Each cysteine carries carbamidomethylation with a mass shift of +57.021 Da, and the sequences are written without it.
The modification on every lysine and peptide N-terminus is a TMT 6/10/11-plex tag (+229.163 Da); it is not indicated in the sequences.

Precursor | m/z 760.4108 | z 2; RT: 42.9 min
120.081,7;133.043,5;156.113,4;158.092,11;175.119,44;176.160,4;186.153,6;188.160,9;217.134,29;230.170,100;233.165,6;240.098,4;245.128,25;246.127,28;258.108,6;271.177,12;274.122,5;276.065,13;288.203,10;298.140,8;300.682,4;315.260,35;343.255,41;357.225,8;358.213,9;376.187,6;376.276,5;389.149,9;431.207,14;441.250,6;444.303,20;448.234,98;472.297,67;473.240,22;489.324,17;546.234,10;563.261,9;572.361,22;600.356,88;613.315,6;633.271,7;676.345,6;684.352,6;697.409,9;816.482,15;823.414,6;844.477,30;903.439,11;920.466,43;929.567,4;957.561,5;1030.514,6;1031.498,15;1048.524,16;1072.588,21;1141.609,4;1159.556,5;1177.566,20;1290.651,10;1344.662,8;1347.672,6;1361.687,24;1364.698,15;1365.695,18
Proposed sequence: LEQPFIDCIR
Reliability: very high
Alternatives: none
Theoretical neutral mass: 1518.8067 Da; Error: +0.2 ppm; Intensity explained: 85%; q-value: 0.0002; Measured neutral mass: 1518.807 Da
Fragment assignments:
m/z 230.170: cleaved tag
m/z 448.234: y3
m/z 600.356: b3
m/z 472.297: b2
m/z 175.119: y1
m/z 920.466: y7
m/z 343.255: b1
m/z 315.260: a1
m/z 844.477: b5
m/z 217.134: int PF-CO
m/z 246.127: int CI-CO
m/z 245.128: int PF
m/z 473.240: int PFID
m/z 572.361: a3
m/z 1072.588: b7
m/z 1177.566: y9
m/z 444.303: a2
m/z 1048.524: y8
m/z 816.482: a5
m/z 1031.498: y8-NH3
m/z 431.207: y3-NH3
m/z 276.065: int DC
m/z 271.177: y2-NH3
m/z 903.439: y7-NH3
m/z 158.092: y1-NH3
m/z 288.203: y2
m/z 546.234: y4-NH3
m/z 389.149: int IDC
m/z 563.261: y4
m/z 358.213: int PFI
m/z 697.409: b4
m/z 633.271: int PFIDC
m/z 120.081: immonium F
m/z 1030.514: y8-H2O
m/z 823.414: y6
m/z 676.345: y5
m/z 258.108: int EQ
m/z 376.187: int FID
m/z 957.561: b6
m/z 274.122: int CI
m/z 1159.556: y9-H2O
m/z 133.043: immonium C(cam)
m/z 240.098: int EQ-H2O
m/z 929.567: a6

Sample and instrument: The sample was sourced from Rattus norvegicus. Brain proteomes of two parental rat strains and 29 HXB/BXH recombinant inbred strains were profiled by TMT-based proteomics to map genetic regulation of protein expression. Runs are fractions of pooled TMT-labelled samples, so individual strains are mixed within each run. Conditions of this sample: material: whole brain. Protease: trypsin. Tandem mass spectra were obtained on Orbitrap Fusion by means of HCD fragmentation.